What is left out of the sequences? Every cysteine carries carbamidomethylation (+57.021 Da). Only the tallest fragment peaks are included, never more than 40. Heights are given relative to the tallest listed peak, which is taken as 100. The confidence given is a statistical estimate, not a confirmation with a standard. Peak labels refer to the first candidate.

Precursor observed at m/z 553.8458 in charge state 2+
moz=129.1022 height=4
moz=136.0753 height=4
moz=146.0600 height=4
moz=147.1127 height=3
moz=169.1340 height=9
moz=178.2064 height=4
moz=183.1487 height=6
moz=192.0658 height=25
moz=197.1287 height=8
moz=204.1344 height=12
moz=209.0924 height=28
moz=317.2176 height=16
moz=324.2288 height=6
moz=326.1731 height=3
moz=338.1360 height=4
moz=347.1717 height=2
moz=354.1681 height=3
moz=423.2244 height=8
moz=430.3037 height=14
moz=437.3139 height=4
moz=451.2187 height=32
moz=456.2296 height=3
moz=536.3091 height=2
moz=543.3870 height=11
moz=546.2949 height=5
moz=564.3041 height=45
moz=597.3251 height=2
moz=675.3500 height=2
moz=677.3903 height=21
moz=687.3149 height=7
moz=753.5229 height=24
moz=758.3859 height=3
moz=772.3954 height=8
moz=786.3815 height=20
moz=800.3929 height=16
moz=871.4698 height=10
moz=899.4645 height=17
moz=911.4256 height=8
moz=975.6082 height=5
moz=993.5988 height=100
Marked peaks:
mz,ion
129.1022,y_1-H2O
147.1127,y_1
197.1287,a_2
204.1344,y_2
317.2176,y_3
324.2288,PIL internal
326.1731,a_3
338.1360,Q[Ammonia-loss]EP internal
354.1681,b_3
423.2244,a_4
430.3037,y_4
437.3139,PILL internal
451.2187,b_4
536.3091,a_5
543.3870,y_5
546.2949,b_5-H2O
564.3041,b_5
677.3903,b_6
753.5229,y_7
993.5988,y_9
Top candidate: LQ[Ammonia-loss]EPILLLGK (confidence 70%); else something else (confidence 30%)

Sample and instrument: Species in the dataset: Spodoptera frugiperda and Trichoplusia ni. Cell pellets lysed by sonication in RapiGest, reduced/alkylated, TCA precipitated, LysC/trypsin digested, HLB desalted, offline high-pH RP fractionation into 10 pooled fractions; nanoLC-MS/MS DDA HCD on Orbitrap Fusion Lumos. Recorded for this sample: strain: High Five; material: cells; extract: tryptic peptides, high pH reversed-phase prefractionated; method: MaxQuant Andromeda peak list, HCD FTMS. Enzyme used for proteolysis: trypsin. Fragments with a clear isotope pattern were recalculated as singly charged ions.